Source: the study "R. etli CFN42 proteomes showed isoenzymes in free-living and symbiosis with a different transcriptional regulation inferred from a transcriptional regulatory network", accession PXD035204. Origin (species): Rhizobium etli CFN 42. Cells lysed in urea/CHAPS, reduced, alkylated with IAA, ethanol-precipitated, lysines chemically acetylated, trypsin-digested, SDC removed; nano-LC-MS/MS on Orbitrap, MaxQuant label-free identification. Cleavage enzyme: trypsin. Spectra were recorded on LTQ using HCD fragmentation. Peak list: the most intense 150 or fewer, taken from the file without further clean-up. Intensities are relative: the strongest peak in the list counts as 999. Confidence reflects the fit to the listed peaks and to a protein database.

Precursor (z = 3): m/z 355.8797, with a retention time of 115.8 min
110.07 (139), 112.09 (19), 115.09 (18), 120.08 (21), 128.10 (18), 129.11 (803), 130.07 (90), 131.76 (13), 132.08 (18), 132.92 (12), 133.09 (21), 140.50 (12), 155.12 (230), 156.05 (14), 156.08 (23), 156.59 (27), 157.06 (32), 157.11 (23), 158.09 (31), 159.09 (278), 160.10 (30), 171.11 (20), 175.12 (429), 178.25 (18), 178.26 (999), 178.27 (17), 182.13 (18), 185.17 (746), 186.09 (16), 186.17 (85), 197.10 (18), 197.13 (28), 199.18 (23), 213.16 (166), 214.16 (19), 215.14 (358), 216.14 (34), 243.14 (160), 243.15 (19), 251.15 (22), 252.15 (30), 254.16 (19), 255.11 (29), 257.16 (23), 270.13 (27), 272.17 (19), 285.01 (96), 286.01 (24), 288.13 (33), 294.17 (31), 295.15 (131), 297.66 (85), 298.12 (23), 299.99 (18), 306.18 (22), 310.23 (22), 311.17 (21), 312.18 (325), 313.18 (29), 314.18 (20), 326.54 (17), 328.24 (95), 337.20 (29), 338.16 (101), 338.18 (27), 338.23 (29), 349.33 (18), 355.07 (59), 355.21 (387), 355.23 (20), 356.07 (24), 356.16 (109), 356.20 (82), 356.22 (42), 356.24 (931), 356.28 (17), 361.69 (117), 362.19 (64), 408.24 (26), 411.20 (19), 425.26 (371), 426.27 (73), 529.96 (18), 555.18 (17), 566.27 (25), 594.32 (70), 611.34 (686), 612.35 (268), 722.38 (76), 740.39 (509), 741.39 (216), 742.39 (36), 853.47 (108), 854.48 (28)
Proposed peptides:
1) LVLEWLHR	99%
PTMs: none | Molecular formula: C51H80N14O11 | Calculated mass: 1064.6131 Da | Precursor mass error: +3.9 ppm | Explained intensity: 54% | Protein: Hypothetical conserved protein (RHE_PE00436, Q2JZW9) | Residues: 205-212 | Precursor neutral mass: 1064.617 Da | Order taken from the database: L1-V2
Ions assigned: 175.12: y1, 312.18: y2, 156.59: y2 2+, 425.26: y3, 611.34: y4, 306.18: y4 2+, 740.39: y5, 853.47: y6, 213.16: b2, 157.11: y1-H2O, 158.09: y1-NH3, 294.17: y2-H2O, 295.15: y2-NH3, 408.24: y3-NH3, 594.32: y4-NH3, 297.66: y4-NH3 2+, 722.38: y5-H2O, 361.69: y5-H2O 2+, 185.17: a2, 215.14: int. LE-CO, 243.14: int. LE, 251.15: int. LH, 566.27: int. EWLH, 110.07: immonium H, 112.09: immonium R-NH3, 159.09: immonium W, 160.10: immonium W isotope, 186.17: a2 isotope, 214.16: b2 isotope, 216.14: int. LE-CO isotope, 313.18: y2 isotope, 362.19: y5-H2O 2+ isotope, 426.27: y3 isotope, 612.35: y4 isotope, 741.39: y5 isotope, 742.39: y5 2nd isotope, 854.48: y6 isotope